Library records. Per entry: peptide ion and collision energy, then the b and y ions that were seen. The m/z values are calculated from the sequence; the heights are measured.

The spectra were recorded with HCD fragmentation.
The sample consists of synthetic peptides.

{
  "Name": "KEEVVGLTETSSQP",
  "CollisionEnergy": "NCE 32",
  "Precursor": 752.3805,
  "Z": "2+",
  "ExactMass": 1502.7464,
  "ms2": [[116.071,100,"y1"],[244.129,9,"y2"],[258.145,11,"b2"],[331.161,3,"y3"],[387.187,8,"b3"],[428.742,3,"b8++"],[486.256,21,"b4"],[543.787,6,"b10++"],[585.324,42,"b5"],[587.304,2,"b11++"],[642.346,11,"b6"],[755.430,57,"b7"],[856.477,19,"b8"],[985.520,27,"b9"],[1086.568,12,"b10"],[1173.600,5,"b11"],[1260.632,6,"b12"],[1388.690,8,"b13"]]
}

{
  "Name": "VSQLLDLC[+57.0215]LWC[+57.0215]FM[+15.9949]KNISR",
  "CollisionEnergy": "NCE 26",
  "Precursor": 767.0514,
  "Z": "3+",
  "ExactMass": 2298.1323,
  "ms2": [[175.119,1,"y1"],[187.108,12,"b2"],[262.151,1,"y2"],[315.166,21,"b3"],[375.235,1,"y3"],[428.250,19,"b4"],[456.242,1,"y7++"],[489.278,2,"y4"],[536.257,6,"y8++"],[541.334,8,"b5"],[629.297,11,"y9++"],[656.361,3,"b6"],[685.839,7,"y10++"],[765.854,31,"y11++"],[822.396,28,"y12++"],[879.910,86,"y13++"],[911.477,3,"y7"],[936.452,100,"y14++"],[992.994,76,"y15++"],[1057.023,22,"y16++"],[1071.507,3,"y8"],[1100.539,27,"y17++"],[1257.587,1,"y9"]]
}

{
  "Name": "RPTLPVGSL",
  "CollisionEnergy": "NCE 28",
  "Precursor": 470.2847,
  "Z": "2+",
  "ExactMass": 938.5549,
  "ms2": [[132.102,46,"y1"],[219.134,36,"y2"],[254.161,4,"b2"],[276.155,13,"y3"],[283.176,29,"b5++"],[332.711,4,"b6++"],[355.209,3,"b3"],[361.221,11,"b7++"],[375.224,1,"y4"],[404.737,12,"b8++"],[468.293,59,"b4"],[472.277,17,"y5"],[565.346,2,"b5"],[585.361,1,"y6"],[664.414,100,"b6"],[721.436,88,"b7"],[808.468,58,"b8"]]
}

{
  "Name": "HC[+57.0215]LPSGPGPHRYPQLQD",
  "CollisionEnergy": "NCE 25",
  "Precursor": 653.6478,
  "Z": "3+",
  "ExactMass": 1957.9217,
  "ms2": [[134.045,1,"y1"],[262.103,4,"y2"],[298.097,8,"b2"],[375.187,2,"y3"],[411.181,3,"b3"],[520.740,1,"b10++"],[577.291,2,"y9++"],[595.266,1,"b5"],[598.791,2,"b11++"],[600.299,8,"y5"],[652.287,2,"b6"],[654.328,100,"y11++"],[680.322,4,"b12++"],[682.839,1,"y12++"],[726.355,1,"y13++"],[728.849,1,"b13++"],[763.362,1,"y6"],[774.881,9,"y14++"],[792.878,8,"b14++"],[806.361,1,"b8"],[831.423,8,"y15++"],[849.420,10,"b15++"],[903.414,2,"b9"],[911.439,8,"y16++"],[919.463,1,"y7"],[1056.522,1,"y8"],[1153.575,1,"y9"],[1210.596,1,"y10"]]
}

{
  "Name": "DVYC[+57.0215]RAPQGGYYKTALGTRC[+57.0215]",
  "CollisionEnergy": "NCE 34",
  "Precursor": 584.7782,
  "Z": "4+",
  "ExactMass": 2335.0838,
  "ms2": [[179.048,80,"y1"],[215.103,46,"b2"],[247.113,8,"y4++"],[335.150,3,"y2"],[378.166,4,"b3"],[436.197,7,"y3"],[453.745,21,"y8++"],[493.219,63,"y4"],[524.593,3,"y14+++"],[535.277,9,"y9++"],[600.305,13,"y16+++"],[606.303,50,"y5"],[615.298,3,"b16+++"],[616.808,3,"y10++"],[634.305,4,"b17+++"],[645.319,9,"y11++"],[653.649,35,"y17+++"],[673.830,33,"y12++"],[677.340,58,"y6"],[694.298,7,"b5"],[708.003,100,"y18+++"],[737.859,8,"y13++"],[765.335,7,"b6"],[778.388,95,"y7"],[786.385,7,"y14++"],[821.904,3,"y15++"],[862.388,3,"b7"],[906.483,19,"y8"],[1069.546,8,"y9"]]
}

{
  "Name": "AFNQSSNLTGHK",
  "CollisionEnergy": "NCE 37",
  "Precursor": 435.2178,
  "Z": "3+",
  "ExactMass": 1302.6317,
  "ms2": [[147.113,67,"y1"],[219.113,40,"b2"],[284.172,54,"y2"],[341.193,72,"y3"],[442.241,100,"y4"],[555.325,44,"y5"],[669.368,31,"y6"],[756.400,32,"y7"],[843.432,44,"y8"]]
}

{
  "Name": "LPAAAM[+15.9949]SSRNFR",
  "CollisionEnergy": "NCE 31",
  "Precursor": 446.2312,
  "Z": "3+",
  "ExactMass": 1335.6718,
  "ms2": [[175.119,10,"y1"],[211.144,7,"b2"],[282.181,1,"b3"],[322.187,1,"y2"],[340.185,2,"y5++"],[383.701,2,"y6++"],[436.230,2,"y3"],[457.219,2,"y7++"],[492.738,10,"y8++"],[528.256,54,"y9++"],[563.775,100,"y10++"],[571.291,3,"b6"],[612.301,39,"y11++"]]
}

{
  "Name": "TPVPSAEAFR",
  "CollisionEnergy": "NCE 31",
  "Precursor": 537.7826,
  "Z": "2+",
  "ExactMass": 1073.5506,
  "ms2": [[175.119,2,"y1"],[199.108,20,"b2"],[298.176,16,"b3"],[322.187,1,"y2"],[340.672,1,"y6++"],[389.198,26,"y7++"],[393.224,3,"y3"],[395.229,1,"b4"],[438.732,3,"y8++"],[482.261,1,"b5"],[487.259,1,"y9++"],[522.267,2,"y4"],[553.298,1,"b6"],[593.304,4,"y5"],[680.336,9,"y6"],[682.341,1,"b7"],[753.378,1,"b8"],[777.389,100,"y7"],[876.457,10,"y8"],[973.510,1,"y9"]]
}

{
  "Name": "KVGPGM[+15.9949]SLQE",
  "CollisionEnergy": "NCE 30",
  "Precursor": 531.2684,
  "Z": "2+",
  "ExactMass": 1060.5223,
  "ms2": [[148.060,61,"y1"],[228.171,15,"b2"],[276.119,50,"y2"],[285.192,10,"b3"],[293.655,3,"b6++"],[337.171,14,"b7++"],[382.245,1,"b4"],[389.203,3,"y3"],[393.713,12,"b8++"],[439.266,4,"b5"],[457.742,22,"b9++"],[476.235,4,"y4"],[586.302,21,"b6"],[673.334,45,"b7"],[680.292,1,"y6"],[777.345,8,"y7"],[786.418,100,"b8"],[834.366,18,"y8"],[914.476,37,"b9"],[933.435,1,"y9"]]
}